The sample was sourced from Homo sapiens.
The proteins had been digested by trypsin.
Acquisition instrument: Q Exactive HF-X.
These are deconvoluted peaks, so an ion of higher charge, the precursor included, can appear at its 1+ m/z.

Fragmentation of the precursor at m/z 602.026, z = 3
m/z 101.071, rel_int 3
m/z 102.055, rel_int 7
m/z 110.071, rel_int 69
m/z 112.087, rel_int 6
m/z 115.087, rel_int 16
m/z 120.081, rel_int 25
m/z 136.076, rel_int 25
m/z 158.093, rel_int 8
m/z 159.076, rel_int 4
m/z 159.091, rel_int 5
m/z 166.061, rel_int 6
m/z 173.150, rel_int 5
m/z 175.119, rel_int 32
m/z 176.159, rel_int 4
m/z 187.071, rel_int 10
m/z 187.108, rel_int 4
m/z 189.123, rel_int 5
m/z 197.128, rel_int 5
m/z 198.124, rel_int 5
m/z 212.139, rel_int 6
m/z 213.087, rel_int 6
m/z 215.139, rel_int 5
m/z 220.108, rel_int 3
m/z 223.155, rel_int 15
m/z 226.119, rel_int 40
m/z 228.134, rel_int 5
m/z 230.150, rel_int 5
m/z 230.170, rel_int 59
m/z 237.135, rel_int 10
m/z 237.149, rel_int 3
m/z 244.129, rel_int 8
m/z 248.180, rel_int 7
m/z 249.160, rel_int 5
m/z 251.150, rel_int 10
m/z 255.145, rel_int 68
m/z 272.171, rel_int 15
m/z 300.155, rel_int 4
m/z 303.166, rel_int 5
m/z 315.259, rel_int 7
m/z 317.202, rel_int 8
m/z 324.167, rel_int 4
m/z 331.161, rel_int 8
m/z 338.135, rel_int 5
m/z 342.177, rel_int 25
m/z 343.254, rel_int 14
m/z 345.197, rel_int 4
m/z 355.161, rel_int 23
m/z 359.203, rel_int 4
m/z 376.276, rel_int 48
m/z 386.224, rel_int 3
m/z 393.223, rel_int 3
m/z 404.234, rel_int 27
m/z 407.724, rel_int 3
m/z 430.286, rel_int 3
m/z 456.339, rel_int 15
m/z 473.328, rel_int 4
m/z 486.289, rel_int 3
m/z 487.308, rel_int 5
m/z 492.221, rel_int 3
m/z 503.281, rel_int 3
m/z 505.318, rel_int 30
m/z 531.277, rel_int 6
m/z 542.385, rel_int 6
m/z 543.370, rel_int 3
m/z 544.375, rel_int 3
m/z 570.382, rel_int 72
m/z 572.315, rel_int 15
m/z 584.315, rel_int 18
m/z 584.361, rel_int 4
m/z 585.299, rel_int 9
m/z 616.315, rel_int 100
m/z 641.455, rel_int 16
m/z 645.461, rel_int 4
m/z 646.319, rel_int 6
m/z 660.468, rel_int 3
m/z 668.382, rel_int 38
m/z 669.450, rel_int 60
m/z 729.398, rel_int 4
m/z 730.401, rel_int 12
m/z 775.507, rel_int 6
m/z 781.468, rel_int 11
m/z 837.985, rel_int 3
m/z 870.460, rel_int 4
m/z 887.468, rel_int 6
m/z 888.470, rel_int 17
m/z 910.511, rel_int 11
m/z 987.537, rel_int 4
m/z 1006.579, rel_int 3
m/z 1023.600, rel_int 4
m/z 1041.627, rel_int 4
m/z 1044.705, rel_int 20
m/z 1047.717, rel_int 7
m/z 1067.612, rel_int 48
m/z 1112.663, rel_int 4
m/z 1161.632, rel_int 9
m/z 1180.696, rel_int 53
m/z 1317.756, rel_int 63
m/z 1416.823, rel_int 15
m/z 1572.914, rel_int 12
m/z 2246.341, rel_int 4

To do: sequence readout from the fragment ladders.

The uncharged mass of the precursor at m/z 602.026 (3+) is 1803.056 Da.

The y series goes from the C-terminus, and its starting value is water plus a proton (19.018):
y1 376.276: +357.258 = K(+229.16)
y2 505.318: +129.042 = E
y3 668.382: +163.064 = Y
y4 781.468: +113.086 = L/I
y5 910.511: +129.043 = E
Remaining mass between the last y ion and MH+: 893.55 = an unread stretch

The b series goes from the N-terminus, and its starting value is a proton (1.007):
b1 343.254: +342.247 = L/I with the terminal +229.16
b2 456.339: +113.085 = L/I
b3 570.382: +114.043 = N
b4 669.450: +99.068 = V
b(n) 1023.600: +354.150 = an unread stretch

Joining the ladders at b 669.450 and y 910.511: 225.11 = maybe P + Q; order not shown

What the steps support is [+229.1629]-LLNV<225.11>ELYEK[+229.1629]; they leave the rest open. Any L could be I.

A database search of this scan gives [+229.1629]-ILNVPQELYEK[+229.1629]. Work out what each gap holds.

PQ weighs 225.111, for the gap of 225.11.
Its calculated mass is 1803.055 Da, and the precursor gives 1803.056.

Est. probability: 99%
Interpreted peaks: 570.382 b3 | 669.450 b4 | 230.170 cleaved tag | 376.276 y1 | 668.382 y3 | 505.318 y2 | 136.076 imm Y | 355.161 internal PQE | 641.455 a4 | 456.339 b2 | 343.254 b1 | 781.468 y4 | 910.511 y5 | 102.055 imm E | 315.259 a1 | 542.385 a3 | 487.308 y2-18 | 1023.600 b7 | 101.071 imm Q | 1006.579 b7-17